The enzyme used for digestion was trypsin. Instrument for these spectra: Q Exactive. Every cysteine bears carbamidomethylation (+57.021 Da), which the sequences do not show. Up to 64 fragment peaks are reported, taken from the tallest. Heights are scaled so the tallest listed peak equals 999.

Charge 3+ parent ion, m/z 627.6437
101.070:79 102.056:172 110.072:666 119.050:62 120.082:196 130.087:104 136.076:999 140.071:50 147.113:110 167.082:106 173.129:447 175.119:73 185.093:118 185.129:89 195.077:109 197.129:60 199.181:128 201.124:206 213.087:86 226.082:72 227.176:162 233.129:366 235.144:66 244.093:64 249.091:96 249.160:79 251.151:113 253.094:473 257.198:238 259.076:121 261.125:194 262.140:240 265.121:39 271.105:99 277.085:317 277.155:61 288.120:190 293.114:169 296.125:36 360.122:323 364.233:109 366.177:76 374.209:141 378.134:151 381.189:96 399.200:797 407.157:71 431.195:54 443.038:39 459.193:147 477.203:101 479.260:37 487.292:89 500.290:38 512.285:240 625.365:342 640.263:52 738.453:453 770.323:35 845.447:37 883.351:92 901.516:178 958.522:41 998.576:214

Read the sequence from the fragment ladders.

Given a precursor m/z of 627.6437 and a charge of 3+, the neutral mass equals 1879.909 Da.

y series from the C-terminal end, starting value H2O + H+ (19.018):
y1 147.113: +128.095 = K
y2 262.140: +115.027 = D
y3 399.200: +137.060 = H
y4 512.285: +113.085 = L/I
y5 625.365: +113.080 = L/I
y6 738.453: +113.088 = L/I
y7 901.516: +163.063 = Y
y8 998.576: +97.060 = P
Last y ion to MH+: 882.34 = a gap, not read here

Series: b; read from: N-terminus; start: a proton (1.007):
b2 277.085: +276.078 = a mass that would fit E + M(+15.99)
b3 378.134: +101.049 = T
b4 477.203: +99.069 = V
b5 640.263: +163.060 = Y
b7 883.351: +243.088 = a mass that would fit D + Q, or E + N, or G + W

Sequence with mass gaps: {276.078}TVY{243.088}PYLLLHDK. L = Leu or Ile.

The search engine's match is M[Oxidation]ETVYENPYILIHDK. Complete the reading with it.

276.078 Da is M[Oxidation]E, whose residues add up to 276.078.
243.088 Da is EN, whose residues add up to 243.086.
Whole peptide: calculated 1879.903 Da, measured 1879.909.

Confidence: confident
Assignments: imm(E) 102.056; imm(H) 110.072; y1-NH3 130.087; imm(Y) 136.076; y1 147.113; internal TV-CO 173.129; internal IL-CO 199.181; internal TV 201.124; b2-CH4SO 213.087; internal EN-H2O 226.082; internal IL 227.176; internal PY-CO 233.129; internal EN 244.093; a2 249.091; internal YI-CO 249.160; internal IH 251.151; internal HD 253.094; b2-H2O 259.076; internal PY 261.125; y2 262.140; internal YE-CO 265.121; b2 277.085; internal YI 277.155; internal YE 293.114; b3-H2O 360.122; internal LIH 364.233; internal IHD 366.177; internal PYI 374.209; b3 378.134; y3-H2O 381.189; y3 399.200; internal YEN 407.157; b4-H2O 459.193; b4 477.203; internal LIHD 479.260; internal PYIL 487.292; y4 512.285; y5 625.365; b5 640.263; y6 738.453; b7 883.351; y7 901.516; y8 998.576